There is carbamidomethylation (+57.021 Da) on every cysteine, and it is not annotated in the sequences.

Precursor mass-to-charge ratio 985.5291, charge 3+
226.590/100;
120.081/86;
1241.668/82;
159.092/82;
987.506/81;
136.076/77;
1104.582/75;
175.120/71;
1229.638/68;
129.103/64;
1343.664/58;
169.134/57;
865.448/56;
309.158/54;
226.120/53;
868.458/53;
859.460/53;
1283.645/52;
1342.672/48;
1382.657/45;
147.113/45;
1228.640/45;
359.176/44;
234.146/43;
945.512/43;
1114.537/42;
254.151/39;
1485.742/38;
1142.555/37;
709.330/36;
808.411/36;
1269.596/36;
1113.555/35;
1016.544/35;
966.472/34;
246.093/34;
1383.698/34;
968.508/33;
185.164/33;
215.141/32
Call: ERVFQQALQGAIGTLNSCLSNELHLR (tentative)
Annotation:
226.590/100 = n/a;
120.081/86 = F immonium;
1241.668/82 = n/a;
159.092/82 = n/a;
987.506/81 = b18^2;
136.076/77 = n/a;
1104.582/75 = n/a;
175.120/71 = y1;
1229.638/68 = n/a;
129.103/64 = n/a;
1343.664/58 = y11 isotope;
169.134/57 = n/a;
865.448/56 = n/a;
309.158/54 = n/a;
226.120/53 = n/a;
868.458/53 = y7;
859.460/53 = b7;
1283.645/52 = n/a;
1342.672/48 = y11;
1382.657/45 = n/a;
147.113/45 = n/a;
1228.640/45 = b11;
359.176/44 = n/a;
234.146/43 = n/a;
945.512/43 = n/a;
1114.537/42 = n/a;
254.151/39 = n/a;
1485.742/38 = n/a;
1142.555/37 = n/a;
709.330/36 = n/a;
808.411/36 = n/a;
1269.596/36 = n/a;
1113.555/35 = n/a;
1016.544/35 = n/a;
966.472/34 = n/a;
246.093/34 = n/a;
1383.698/34 = n/a;
968.508/33 = n/a;
185.164/33 = n/a;
215.141/32 = n/a

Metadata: The material is from Arabidopsis thaliana. Experimental condition: strain: Col-0; genotype: wild type; treatment: 15N metabolic labelling. The digest was prepared with trypsin. Acquired on Orbitrap Exploris 240 with HCD.